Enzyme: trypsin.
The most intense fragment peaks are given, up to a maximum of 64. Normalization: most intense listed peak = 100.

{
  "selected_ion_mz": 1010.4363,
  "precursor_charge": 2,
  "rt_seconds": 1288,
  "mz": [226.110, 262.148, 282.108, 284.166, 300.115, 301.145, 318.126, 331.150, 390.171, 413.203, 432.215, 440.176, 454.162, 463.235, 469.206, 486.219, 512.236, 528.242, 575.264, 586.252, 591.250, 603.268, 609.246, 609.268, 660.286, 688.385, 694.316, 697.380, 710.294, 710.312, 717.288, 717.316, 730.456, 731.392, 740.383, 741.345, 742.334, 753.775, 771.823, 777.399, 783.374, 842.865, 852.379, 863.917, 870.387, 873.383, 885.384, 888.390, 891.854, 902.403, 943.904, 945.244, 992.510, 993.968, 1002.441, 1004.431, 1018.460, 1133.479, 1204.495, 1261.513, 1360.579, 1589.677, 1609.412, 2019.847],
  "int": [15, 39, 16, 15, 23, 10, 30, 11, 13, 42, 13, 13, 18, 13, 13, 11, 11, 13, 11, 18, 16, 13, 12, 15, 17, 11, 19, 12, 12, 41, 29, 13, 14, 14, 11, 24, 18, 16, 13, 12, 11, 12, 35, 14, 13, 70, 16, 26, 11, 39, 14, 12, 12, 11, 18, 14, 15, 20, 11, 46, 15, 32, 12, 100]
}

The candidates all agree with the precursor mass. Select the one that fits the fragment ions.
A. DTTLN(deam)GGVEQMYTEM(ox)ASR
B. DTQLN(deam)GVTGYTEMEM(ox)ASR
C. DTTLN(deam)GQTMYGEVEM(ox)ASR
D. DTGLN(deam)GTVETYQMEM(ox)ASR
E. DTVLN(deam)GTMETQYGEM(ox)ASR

Option A.

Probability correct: 98%
Peak annotations: 262.15 is y2, 609.27 is y5, 710.31 is y6, 873.38 is y7, 1004.43 is y8, 1261.51 is y10, 1360.58 is y11, 1589.68 is y14, 902.40 is y16++, 318.13 is b3, 603.27 is b6, 660.29 is b7, 888.39 is b9, 591.25 is y5-H2O, 842.87 is y15-H2O++, 943.90 is y17-H2O++, 300.12 is b3-H2O, 413.20 is b4-H2O, 741.35 is b8-H2O, 742.33 is b8-NH3, 870.39 is b9-H2O